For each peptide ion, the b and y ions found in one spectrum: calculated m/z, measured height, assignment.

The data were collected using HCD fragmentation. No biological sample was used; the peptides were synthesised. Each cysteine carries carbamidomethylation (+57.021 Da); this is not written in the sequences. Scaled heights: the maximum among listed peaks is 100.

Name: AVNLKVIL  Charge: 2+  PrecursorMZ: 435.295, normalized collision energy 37
132.102 74 y1+
171.113 86 b2+
245.186 20 y2+
285.156 100 b3+
398.240 35 b4+
472.349 34 y4+
526.335 11 b5+
585.433 3 y5+
625.403 46 b6+
699.476 5 y6+
738.487 3 b7+

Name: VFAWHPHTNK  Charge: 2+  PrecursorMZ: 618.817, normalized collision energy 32
147.113 22 y1+
247.144 44 b2+
318.181 22 b3+
362.203 22 y3+
495.749 22 y8++
499.262 22 y4+
569.283 22 y9++
596.315 100 y5+
733.374 22 y6+
919.453 22 y7+
990.490 44 y8+

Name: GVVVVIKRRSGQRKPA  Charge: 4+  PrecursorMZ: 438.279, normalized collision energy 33
157.097 4 b2+
187.108 2 y2+
465.960 8 y12+++
498.983 32 y13+++
532.006 100 y14+++
640.401 2 b12++
698.436 1 y12++

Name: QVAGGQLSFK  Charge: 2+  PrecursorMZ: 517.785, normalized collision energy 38
147.113 89 y1+
228.134 19 b2+
294.181 59 y2+
299.171 15 b3+
356.193 9 b4+
381.213 98 y3+
413.214 9 b5+
494.297 52 y4+
622.356 9 y5+
679.377 37 y6+
736.399 100 y7+
807.436 100 y8+
906.504 6 y9+

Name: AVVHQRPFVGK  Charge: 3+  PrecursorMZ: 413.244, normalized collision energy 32
147.113 13 y1+
171.113 32 b2+
204.134 25 y2+
270.181 2 b3+
303.203 8 y3+
346.204 3 b6++
352.216 2 y6++
407.240 4 b4+
416.245 16 y7++
450.271 2 y4+
468.264 7 b8++
484.775 100 y8++
517.798 2 b9++
534.309 37 y9++
546.309 2 b10++
547.324 11 y5+
583.843 4 y10++
703.425 16 y6+
831.484 43 y7+
935.521 1 b8+
968.542 5 y8+